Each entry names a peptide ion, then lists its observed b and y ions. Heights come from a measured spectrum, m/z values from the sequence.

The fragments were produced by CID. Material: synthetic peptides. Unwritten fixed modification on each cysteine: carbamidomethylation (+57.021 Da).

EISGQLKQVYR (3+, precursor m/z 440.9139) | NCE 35
169.595 0.01 <y2(2+)>
175.119 0.07 <y1>
219.129 0.04 <y3(2+)>
243.134 0.03 <b2>
283.158 0.19 <y4(2+)>
330.166 0.01 <b3>
338.182 0.42 <y2>
347.206 0.23 <y5(2+)>
378.716 0.04 <b7(2+)>
387.187 0.01 <b4>
403.748 0.27 <y6(2+)>
437.251 0.15 <y3>
467.777 0.07 <y7(2+)>
492.280 0.01 <b9(2+)>
496.288 0.73 <y8(2+)>
515.246 0.02 <b5>
539.804 1.00 <y9(2+)>
565.309 0.56 <y4>
573.811 0.01 <b10(2+)>
596.346 0.01 <y10(2+)>
628.330 0.01 <b6>
693.404 0.01 <y5>
756.425 0.01 <b7>
884.484 0.01 <b8>

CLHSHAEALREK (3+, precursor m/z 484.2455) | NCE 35
147.113 0.04 <y1>
206.094 0.01 <b3(2+)>
273.174 0.01 <y4(2+)>
274.122 0.06 <b2>
276.155 0.01 <y2>
308.692 0.09 <y5(2+)>
318.140 0.06 <b5(2+)>
353.658 0.09 <b6(2+)>
373.214 0.01 <y6(2+)>
408.732 0.12 <y7(2+)>
411.181 0.09 <b3>
418.179 0.21 <b7(2+)>
432.257 0.05 <y3>
453.698 0.09 <b8(2+)>
477.262 0.13 <y8(2+)>
498.213 0.03 <b4>
510.240 0.03 <b9(2+)>
520.778 0.23 <y9(2+)>
545.341 0.08 <y4>
588.291 0.05 <b10(2+)>
589.307 1.00 <y10(2+)>
616.378 0.16 <y5>
635.272 0.06 <b5>
645.849 0.09 <y11(2+)>
652.812 0.21 <b11(2+)>
706.309 0.01 <b6>
745.420 0.07 <y6>
816.457 0.03 <y7>
835.352 0.01 <b7>
906.389 0.01 <b8>
953.516 0.01 <y8>
1019.473 0.01 <b9>
1040.548 0.01 <y9>

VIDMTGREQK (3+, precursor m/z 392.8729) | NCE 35
147.113 0.01 <y1>
202.611 0.01 <y3(2+)>
213.160 0.08 <b2>
275.171 0.01 <y2>
280.661 0.01 <y4(2+)>
309.172 0.01 <y5(2+)>
328.187 0.01 <b3>
359.696 0.01 <y6(2+)>
425.216 0.03 <y7(2+)>
451.724 0.01 <b8(2+)>
459.227 0.01 <b4>
482.729 1.00 <y8(2+)>
515.753 0.01 <b9(2+)>
539.271 0.18 <y9(2+)>
560.275 0.01 <b5>
560.315 0.01 <y4>
617.296 0.01 <b6>
617.337 0.01 <y5>
718.384 0.01 <y6>
902.440 0.01 <b8>

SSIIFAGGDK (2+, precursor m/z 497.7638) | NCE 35
147.113 0.02 <y1>
175.071 0.07 <b2>
224.114 0.01 <y5(2+)>
262.140 0.01 <y2>
288.155 0.24 <b3>
319.161 0.03 <y3>
354.190 0.01 <y7(2+)>
376.183 0.17 <y4>
401.239 0.31 <b4>
410.732 0.32 <y8(2+)>
447.220 0.22 <y5>
454.248 0.02 <y9(2+)>
548.308 0.09 <b5>
594.288 0.95 <y6>
619.345 0.09 <b6>
676.366 0.02 <b7>
707.372 1.00 <y7>
733.388 0.01 <b8>
820.456 0.38 <y8>
848.415 0.05 <b9>
907.488 0.01 <y9>

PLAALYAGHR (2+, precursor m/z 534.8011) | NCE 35
175.119 0.07 <y1>
211.144 0.25 <b2>
282.181 0.30 <b3>
302.154 0.01 <y5(2+)>
312.178 0.05 <y2>
353.218 0.33 <b4>
358.696 0.02 <y6(2+)>
369.199 0.32 <y3>
394.214 0.02 <y7(2+)>
429.733 0.40 <y8(2+)>
440.236 0.39 <y4>
466.302 0.40 <b5>
486.275 0.17 <y9(2+)>
603.300 1.00 <y5>
629.366 0.23 <b6>
700.403 0.14 <b7>
716.384 0.51 <y6>
757.424 0.04 <b8>
787.421 0.42 <y7>
858.458 0.83 <y8>
894.483 0.12 <b9>
971.542 0.06 <y9>

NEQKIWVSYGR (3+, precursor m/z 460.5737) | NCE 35
175.119 0.01 <y1>
198.106 0.02 <y3(2+)>
232.140 0.11 <y2>
241.622 0.12 <y4(2+)>
244.093 0.15 <b2>
250.627 0.01 <b4(2+)>
291.156 0.10 <y5(2+)>
307.169 0.01 <b5(2+)>
372.151 0.03 <b3>
384.195 0.18 <y6(2+)>
395.204 0.24 <y3>
400.208 0.33 <b6(2+)>
449.743 0.44 <b7(2+)>
482.236 1.00 <y4>
493.259 0.10 <b8(2+)>
500.246 0.04 <b4>
504.785 0.08 <y8(2+)>
568.814 0.53 <y9(2+)>
574.790 0.02 <b9(2+)>
581.304 0.34 <y5>
603.301 0.01 <b10(2+)>
613.330 0.14 <b5>
633.336 0.11 <y10(2+)>
767.383 0.08 <y6>
799.410 0.13 <b6>
880.468 0.03 <y7>
898.478 0.04 <b7>
985.510 0.01 <b8>
1008.562 0.01 <y8>

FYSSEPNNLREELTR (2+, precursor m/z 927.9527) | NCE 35
276.167 0.01 <y2>
311.139 0.03 <b2>
389.251 0.14 <y3>
398.171 0.02 <b3>
458.764 0.01 <y7(2+)>
485.203 0.01 <b4>
518.293 0.15 <y4>
604.788 0.05 <b10(2+)>
614.246 0.04 <b5>
621.333 1.00 <y10(2+)>
647.336 0.12 <y5>
669.310 0.01 <b11(2+)>
685.855 0.05 <y11(2+)>
711.298 0.03 <b6>
729.371 0.07 <y12(2+)>
733.831 0.01 <b12(2+)>
772.887 0.04 <y13(2+)>
790.373 0.01 <b13(2+)>
803.437 0.03 <y6>
825.341 0.03 <b7>
854.418 0.09 <y14(2+)>
916.521 0.03 <y7>
939.384 0.01 <b8>
1030.564 0.01 <y8>
1052.468 0.01 <b9>
1144.607 0.01 <y9>
1208.569 0.08 <b10>
1241.660 0.04 <y10>
1337.612 0.12 <b11>
1370.702 0.01 <y11>
1457.734 0.01 <y12>
1466.655 0.12 <b12>
1544.766 0.01 <y13>
1579.739 0.04 <b13>
1680.786 0.07 <b14>

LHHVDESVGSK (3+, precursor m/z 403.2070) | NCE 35
126.079 0.01 <b2(2+)>
146.087 0.01 <y3(2+)>
147.113 0.07 <y1>
194.608 0.01 <b3(2+)>
195.621 0.04 <y4(2+)>
234.145 0.08 <y2>
239.137 0.04 <y5(2+)>
244.142 0.07 <b4(2+)>
251.150 0.17 <b2>
291.166 0.70 <y3>
301.656 1.00 <b5(2+)>
303.658 0.01 <y6(2+)>
361.172 0.04 <y7(2+)>
366.177 0.47 <b6(2+)>
388.209 0.51 <b3>
390.235 0.44 <y4>
409.693 0.17 <b7(2+)>
410.706 0.07 <y8(2+)>
459.227 0.31 <b8(2+)>
477.267 0.59 <y5>
479.235 0.25 <y9(2+)>
487.278 0.16 <b4>
487.738 0.16 <b9(2+)>
531.254 0.07 <b10(2+)>
547.765 0.80 <y10(2+)>
602.305 0.12 <b5>
606.309 0.50 <y6>
721.336 0.29 <y7>
731.347 0.08 <b6>
818.379 0.10 <b7>
820.405 0.06 <y8>
917.448 0.01 <b8>
957.464 0.01 <y9>
974.469 0.01 <b9>
1061.501 0.01 <b10>